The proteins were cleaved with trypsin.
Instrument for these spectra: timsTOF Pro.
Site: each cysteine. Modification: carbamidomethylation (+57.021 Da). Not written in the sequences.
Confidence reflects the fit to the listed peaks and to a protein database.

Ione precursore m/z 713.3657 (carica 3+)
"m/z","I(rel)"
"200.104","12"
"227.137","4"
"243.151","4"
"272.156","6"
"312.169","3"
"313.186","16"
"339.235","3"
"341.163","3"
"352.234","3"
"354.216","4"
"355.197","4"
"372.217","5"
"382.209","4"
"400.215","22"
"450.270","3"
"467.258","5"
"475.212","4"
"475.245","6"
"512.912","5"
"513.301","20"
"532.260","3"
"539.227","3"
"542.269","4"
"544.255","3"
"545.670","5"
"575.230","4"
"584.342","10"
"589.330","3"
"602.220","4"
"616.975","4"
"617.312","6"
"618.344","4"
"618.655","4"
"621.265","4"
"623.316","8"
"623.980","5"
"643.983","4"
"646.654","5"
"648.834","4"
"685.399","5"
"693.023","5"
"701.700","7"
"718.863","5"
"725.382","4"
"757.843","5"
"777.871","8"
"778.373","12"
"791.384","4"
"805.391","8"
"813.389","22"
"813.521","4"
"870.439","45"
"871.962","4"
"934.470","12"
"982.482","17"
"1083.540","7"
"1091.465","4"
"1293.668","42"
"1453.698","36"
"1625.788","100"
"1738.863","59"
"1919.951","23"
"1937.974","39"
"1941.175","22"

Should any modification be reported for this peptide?
No, there is none to report.

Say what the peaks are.
475.245: y3 +YHR, 725.382: y5 +HL, 982.482: y8 +GEA, 1083.540: y9 +T, 542.269: y9^2, 1293.668: y11 +PI, 1453.698: y12 +C, 777.871: y13^2 +T, 1625.788: y14 +A, 813.389: y14^2, 1738.863: y15 +I, 1937.974: y17 +AQ, 646.654: y17^3, 272.156: b3 +TVA, 400.215: b4 +Q, 513.301: b5 +I, 584.342: b6 +A, 685.399: b7 +T, 1919.951: y17-18, 382.209: b4-18, 200.104: int AQ, 313.186: int AQI, 778.373: y13^2 isotope

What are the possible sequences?
1. TVAQIATCPITGEAHLYHR, secure, 99%